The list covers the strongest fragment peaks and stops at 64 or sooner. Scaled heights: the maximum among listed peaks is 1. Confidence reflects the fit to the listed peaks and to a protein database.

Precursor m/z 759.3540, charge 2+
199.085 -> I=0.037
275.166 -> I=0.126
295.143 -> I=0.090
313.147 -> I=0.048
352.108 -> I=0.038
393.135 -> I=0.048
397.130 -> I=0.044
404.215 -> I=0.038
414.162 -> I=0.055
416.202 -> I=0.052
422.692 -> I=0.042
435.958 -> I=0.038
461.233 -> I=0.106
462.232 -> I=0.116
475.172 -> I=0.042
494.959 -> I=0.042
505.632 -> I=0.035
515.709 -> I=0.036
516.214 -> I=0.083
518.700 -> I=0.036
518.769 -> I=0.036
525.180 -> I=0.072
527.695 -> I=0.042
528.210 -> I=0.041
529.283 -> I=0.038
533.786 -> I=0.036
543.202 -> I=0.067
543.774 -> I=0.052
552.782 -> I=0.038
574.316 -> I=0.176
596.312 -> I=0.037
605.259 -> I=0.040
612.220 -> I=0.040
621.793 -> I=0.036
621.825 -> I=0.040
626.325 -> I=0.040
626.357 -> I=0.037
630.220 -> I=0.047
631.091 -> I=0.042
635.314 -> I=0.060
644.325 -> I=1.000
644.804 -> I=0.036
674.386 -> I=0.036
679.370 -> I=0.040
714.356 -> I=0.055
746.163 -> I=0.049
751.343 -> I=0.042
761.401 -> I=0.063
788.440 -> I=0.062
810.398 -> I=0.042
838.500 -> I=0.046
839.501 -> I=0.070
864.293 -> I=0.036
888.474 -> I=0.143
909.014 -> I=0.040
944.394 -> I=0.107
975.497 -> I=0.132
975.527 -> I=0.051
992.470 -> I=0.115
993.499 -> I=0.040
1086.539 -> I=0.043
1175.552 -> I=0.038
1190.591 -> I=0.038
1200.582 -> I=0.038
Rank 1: DDPSQSTNVLGE[Carbamidomethyl]AK 45%; or DDPSQSTNVLGEAK[Carbamidomethyl] 15%
The doubt is over which residue is modified.
Peak identities (top candidate): 313.147 (int(PSQ)) | 397.130 (b(4)-H2O) | 404.215 (y(3)) | 461.233 (y(4)) | 543.202 (b(5)) | 543.774 (y(10)-NH3++) | 574.316 (y(5)) | 612.220 (b(6)-H2O) | 635.314 (y(12)-H2O++) | 644.325 (y(12)++) | 888.474 (y(8)) | 944.394 (b(9)) | 975.497 (y(9)) | 1086.539 (y(10)-NH3) | 1190.591 (y(11))

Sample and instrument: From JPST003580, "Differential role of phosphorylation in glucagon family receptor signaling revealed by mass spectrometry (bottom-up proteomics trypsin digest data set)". Taxonomy: Homo sapiens. Recorded for this sample: strain: FreeStyle 293-F; material: cells; treatment: GIP (1-42); dose: 1 µM; time: 10 min. Proteins were proteolysed with trypsin.